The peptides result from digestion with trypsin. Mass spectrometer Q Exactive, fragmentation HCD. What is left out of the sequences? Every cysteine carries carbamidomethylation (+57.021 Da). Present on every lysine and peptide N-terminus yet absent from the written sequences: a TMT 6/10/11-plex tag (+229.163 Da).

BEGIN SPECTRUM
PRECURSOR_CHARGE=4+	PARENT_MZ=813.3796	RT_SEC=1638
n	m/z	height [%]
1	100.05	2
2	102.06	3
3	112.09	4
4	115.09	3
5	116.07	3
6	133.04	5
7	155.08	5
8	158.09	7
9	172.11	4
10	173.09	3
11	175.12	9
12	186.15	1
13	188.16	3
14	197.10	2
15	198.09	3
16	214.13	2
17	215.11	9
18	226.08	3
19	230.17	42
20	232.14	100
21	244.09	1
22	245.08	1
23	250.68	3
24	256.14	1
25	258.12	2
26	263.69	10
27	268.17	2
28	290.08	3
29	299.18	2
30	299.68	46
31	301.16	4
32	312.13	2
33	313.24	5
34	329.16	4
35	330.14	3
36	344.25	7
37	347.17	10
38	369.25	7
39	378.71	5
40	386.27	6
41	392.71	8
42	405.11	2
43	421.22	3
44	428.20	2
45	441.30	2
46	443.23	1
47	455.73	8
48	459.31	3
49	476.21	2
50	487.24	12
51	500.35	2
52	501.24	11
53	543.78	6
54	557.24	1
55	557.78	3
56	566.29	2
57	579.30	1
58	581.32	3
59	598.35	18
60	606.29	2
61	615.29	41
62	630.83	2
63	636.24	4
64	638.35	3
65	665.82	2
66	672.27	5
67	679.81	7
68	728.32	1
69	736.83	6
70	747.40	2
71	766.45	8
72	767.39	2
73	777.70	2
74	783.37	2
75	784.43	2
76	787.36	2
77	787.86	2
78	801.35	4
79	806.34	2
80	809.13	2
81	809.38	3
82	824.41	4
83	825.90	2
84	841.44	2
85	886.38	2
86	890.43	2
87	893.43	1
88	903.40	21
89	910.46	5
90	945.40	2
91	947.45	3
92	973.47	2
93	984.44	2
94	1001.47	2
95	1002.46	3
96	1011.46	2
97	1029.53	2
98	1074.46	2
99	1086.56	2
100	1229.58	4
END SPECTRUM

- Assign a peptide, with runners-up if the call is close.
  RPDGEGCIDENECQTKPGICEN[Deamidated]GR (high, 99%)

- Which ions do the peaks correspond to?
  - y1, 175.12
- y2, 232.14
- y3, 347.17
- y4, 476.21
- y5, 636.24
- y7, 806.34
- y8, 903.40
- y9(2+), 630.83
- y15(2+), 1011.46
- b1, 386.27
- b3, 598.35
- b3(2+), 299.68
- b5(2+), 392.71
- b6, 841.44
- b6(2+), 421.22
- b7, 1001.47
- b7(2+), 501.24
- b8(2+), 557.78
- b9, 1229.58
- b9(2+), 615.29
- b10(2+), 679.81
- b11(2+), 736.83
- b12(2+), 801.35
- b14(2+), 945.40
- b16(3+), 783.37
- y1-NH3, 158.09
- y2-H2O, 214.13
- y2-NH3, 215.11
- y3-H2O, 329.16
- y3-NH3, 330.14
- y15-H2O(2+), 1002.46
- b3-NH3, 581.32
- b4-NH3, 638.35
- b5-NH3, 767.39
- b6-NH3, 824.41
- b7-NH3, 984.44
- b9-H2O(2+), 606.29
- b11-NH3(2+), 728.32
- a7, 973.47
- precursor-NH3(4+), 809.13
- internal PG, 155.08
- internal EN-H2O, 226.08
- internal EN, 244.09
- internal DE, 245.08
- internal PGI, 268.17
- internal EC, 290.08
- internal CEN[Deamidated], 405.11
- internal PGIC, 428.20
- internal TK-H2O, 441.30
- internal TK, 459.31
- internal PGICE, 557.24
- internal PGICEN[Deamidated], 672.27
- internal CQTK, 747.40
- imm E, 102.06
- imm R-NH3, 112.09
- imm C(cam), 133.04
- tag ion, 230.17
- precursor-NH3(4+) M+1, 809.38

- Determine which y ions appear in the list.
  y1, y2, y3, y4, y5, y7, y8, y9 and y15.

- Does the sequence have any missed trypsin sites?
  There are none.

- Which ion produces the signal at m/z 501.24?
  The ion b7(2+) gives the peak at m/z 501.24; it corresponds to the first 7 residues (RPDGEGC), charge 2+.

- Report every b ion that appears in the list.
  b1, b3, b5, b6, b7, b8, b9, b10, b11, b12, b14 and b16.